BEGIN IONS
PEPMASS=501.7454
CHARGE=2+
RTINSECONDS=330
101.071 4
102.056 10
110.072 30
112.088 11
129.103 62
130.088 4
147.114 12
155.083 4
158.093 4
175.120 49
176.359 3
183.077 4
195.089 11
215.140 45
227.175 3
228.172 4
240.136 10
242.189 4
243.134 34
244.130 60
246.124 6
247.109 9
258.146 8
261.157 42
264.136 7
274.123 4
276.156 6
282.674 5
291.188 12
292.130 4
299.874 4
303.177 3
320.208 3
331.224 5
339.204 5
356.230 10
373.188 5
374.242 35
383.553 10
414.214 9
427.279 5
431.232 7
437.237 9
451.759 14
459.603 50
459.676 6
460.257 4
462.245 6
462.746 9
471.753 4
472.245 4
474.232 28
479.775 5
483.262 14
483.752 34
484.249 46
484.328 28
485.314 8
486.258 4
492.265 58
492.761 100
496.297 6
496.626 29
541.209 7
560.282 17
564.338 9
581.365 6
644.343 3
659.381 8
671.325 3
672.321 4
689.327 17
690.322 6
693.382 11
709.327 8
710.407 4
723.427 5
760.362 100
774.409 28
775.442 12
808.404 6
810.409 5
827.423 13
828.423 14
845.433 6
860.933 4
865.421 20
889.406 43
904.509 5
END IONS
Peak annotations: 175.12: y1 +R, 303.18: y2 +Q, 431.23: y3 +Q, 560.28: y4 +E, 689.33: y5 +E, 760.36: y6 +A, 889.41: y7 +E, 243.13: b2 +IE, 158.09: y1-NH3, 414.21: y3-NH3, 215.14: a2, 101.07: imm(Q), 102.06: imm(E), 112.09: imm(R-NH3)
Likeliest peptide: IEAEEQQR
P(correct): 0.90
Close rivals: none in contention
PTMs: none
Elemental formula: C40H67N13O17
Explained intensity: 25%
Bond coverage: 7 of 7
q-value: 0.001
Protein match: GrpB/Dephospho-CoA kinase (DEACI_0815, A0A8S0XCR9)
Position in protein: 14-21
Protein's organism: Acididesulfobacillus acetoxydans
Order not fixed by the main ion series: none

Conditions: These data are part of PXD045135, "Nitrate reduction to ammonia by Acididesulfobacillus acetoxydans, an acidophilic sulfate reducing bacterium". The sample under study is from Acididesulfobacillus acetoxydans. Proteins were subjected to digestion with trypsin. Fragment spectra were generated by HCD and measured on Orbitrap Exploris 480.